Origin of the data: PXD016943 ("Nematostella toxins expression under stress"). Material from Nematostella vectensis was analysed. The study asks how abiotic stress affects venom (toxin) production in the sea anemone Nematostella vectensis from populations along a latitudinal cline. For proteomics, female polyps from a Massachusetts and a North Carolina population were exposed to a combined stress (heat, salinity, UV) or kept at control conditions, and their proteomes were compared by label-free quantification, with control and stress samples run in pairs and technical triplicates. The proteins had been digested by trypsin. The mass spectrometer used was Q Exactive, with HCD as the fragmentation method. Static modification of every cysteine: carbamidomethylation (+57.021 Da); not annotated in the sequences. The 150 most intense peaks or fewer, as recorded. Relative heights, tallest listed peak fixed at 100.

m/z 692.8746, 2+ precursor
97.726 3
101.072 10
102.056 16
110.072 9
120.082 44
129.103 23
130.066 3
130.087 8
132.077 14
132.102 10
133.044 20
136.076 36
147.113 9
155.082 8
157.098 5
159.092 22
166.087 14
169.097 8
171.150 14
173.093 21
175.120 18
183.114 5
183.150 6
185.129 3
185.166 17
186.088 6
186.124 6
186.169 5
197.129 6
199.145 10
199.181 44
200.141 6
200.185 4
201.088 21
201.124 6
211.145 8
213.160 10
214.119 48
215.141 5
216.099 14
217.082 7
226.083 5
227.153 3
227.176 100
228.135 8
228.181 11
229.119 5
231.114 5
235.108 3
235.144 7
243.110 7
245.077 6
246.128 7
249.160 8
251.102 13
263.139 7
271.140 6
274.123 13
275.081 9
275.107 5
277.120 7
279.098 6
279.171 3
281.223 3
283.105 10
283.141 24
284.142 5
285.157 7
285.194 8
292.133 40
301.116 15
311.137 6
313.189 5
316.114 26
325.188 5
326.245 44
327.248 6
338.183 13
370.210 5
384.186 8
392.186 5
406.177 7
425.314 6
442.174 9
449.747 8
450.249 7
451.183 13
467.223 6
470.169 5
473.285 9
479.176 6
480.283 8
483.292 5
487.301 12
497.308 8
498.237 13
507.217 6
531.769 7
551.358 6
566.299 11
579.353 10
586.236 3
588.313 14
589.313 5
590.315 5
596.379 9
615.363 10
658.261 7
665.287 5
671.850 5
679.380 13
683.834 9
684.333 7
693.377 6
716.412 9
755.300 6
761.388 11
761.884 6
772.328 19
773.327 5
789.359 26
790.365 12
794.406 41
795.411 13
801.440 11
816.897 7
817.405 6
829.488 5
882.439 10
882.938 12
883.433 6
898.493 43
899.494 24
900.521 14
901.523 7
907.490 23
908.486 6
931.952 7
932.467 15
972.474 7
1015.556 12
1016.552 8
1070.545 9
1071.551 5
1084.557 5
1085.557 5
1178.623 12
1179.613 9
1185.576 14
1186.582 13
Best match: ILVVGNPANTNCL
Estimated probability: 0.99
PTMs: only the fixed ones; Elemental formula: C59H101N17O19S; Calculated mass: 1383.7180 Da; Precursor error: +12.0 ppm; Matched intensity: 25%; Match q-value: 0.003; Taxon: Nematostella vectensis; Neutral mass: 1383.735 Da; Order taken from the database: G5-N6, P7-T10
Annotation: 132.102 -> y(1)+, 133.044 -> C(cam) immonium, 199.181 -> a(2)+, 200.185 -> a(2)+ M+1, 227.176 -> b(2)+, 228.181 -> b(2)+ M+1, 271.140 -> internal VGN, 274.123 -> y(2)-H2O+, 283.141 -> internal NPA, 284.142 -> internal NPA M+1, 292.133 -> y(2)+, 326.245 -> b(3)+, 327.248 -> b(3)+ M+1, 370.210 -> internal VVGN, 406.177 -> y(3)+, 425.314 -> b(4)+, 579.353 -> b(6)-NH3+, 596.379 -> b(6)+, 658.261 -> internal PANTNC, 772.328 -> y(7)-NH3+, 773.327 -> y(7)-NH3+ M+1, 789.359 -> y(7)+, 790.365 -> y(7)+ M+1